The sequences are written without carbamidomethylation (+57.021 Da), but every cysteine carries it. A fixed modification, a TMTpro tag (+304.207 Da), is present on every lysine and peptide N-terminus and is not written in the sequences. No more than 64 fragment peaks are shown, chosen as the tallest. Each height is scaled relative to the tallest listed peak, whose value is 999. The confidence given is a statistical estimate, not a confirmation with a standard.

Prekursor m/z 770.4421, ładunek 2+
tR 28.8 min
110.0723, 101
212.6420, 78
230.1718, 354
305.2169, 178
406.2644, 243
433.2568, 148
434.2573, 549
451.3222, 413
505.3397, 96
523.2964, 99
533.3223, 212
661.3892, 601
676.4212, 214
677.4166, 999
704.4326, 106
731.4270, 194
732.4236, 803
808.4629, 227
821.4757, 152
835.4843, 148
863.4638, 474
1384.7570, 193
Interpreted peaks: 677.4166 (y3); 732.4236 (b4); 661.3892 (b3); 434.2573 (b1); 863.4638 (b5); 451.3222 (y1); 406.2644 (a1); 808.4629 (y4); 533.3223 (b2); 305.2169 (cleaved tag); 704.4326 (a4); 505.3397 (a2)
What it could be:
  EVQAMPEK | almost certain, 99%
Mass error: +4.7 ppm | Bonds covered: 6 of 7 | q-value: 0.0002 | Protein match: Intermembrane lipid transfer protein VPS13C (Vps13c, Q8BX70) | Species: Mus musculus | Residues whose order the peaks leave open: P6-E7

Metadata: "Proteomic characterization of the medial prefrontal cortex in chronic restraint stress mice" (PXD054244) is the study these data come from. Derived from Mus musculus. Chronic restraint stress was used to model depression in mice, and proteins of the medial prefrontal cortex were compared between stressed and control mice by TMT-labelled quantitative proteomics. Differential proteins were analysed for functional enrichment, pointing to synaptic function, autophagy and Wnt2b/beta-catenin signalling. Conditions of this sample: material: medial prefrontal cortex. Peptides were generated by digestion with trypsin. The measurements were made on Orbitrap Fusion Lumos.